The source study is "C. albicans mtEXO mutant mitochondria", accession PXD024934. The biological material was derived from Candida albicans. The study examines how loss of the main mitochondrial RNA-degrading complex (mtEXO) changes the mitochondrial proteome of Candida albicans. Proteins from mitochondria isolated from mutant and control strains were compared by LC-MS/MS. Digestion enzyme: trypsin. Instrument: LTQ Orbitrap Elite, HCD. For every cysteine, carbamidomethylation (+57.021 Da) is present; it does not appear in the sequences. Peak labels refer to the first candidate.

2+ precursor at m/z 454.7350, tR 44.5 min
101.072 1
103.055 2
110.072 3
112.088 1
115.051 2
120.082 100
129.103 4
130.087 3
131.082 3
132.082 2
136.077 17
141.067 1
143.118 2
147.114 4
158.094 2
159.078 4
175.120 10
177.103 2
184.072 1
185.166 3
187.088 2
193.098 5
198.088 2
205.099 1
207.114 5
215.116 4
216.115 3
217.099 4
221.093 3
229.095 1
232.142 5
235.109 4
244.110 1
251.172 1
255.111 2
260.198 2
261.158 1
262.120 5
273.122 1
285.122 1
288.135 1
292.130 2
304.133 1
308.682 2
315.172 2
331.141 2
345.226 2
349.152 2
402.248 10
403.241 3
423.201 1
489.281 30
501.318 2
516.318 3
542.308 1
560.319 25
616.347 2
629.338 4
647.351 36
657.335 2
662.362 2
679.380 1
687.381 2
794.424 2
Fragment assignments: y1 = 175.120, y2 = 232.142, y3 = 345.226, y4 = 402.248, y5 = 489.281, y6 = 560.319, y7 = 647.351, y8 = 794.424, b2 = 115.051, b3 = 262.120, b4 = 349.152, y1-NH3 = 158.094, y2-NH3 = 215.116, y6-H2O = 542.308, y7-H2O = 629.338, y7-H2O++ = 315.172, b3-H2O = 244.110, b4-H2O = 331.141, internal SA-CO = 131.082, internal SA-H2O = 141.067, internal SA = 159.078, internal GF-CO = 177.103, internal GF = 205.099, internal FS-CO = 207.114, internal FS-H2O = 217.099, internal FS = 235.109, internal GFS = 292.130, Imm-R-NH3 = 112.088, Imm-F = 120.082
Peptide call: GGFSASGIGR
Confidence: 0.99
Runners-up: nothing close
Calculated mass: 907.4512 Da
Bond coverage: 8 of 9
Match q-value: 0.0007
Source protein: Aldehyde dehydrogenase (NAD(P)(+)) (ALD5, A0A1D8PGT5)
Residues: 466-475
Species: Candida albicans
Precursor neutral mass: 907.455 Da
Cleavage: one end was not made by the enzyme
Stretches of unproven order: none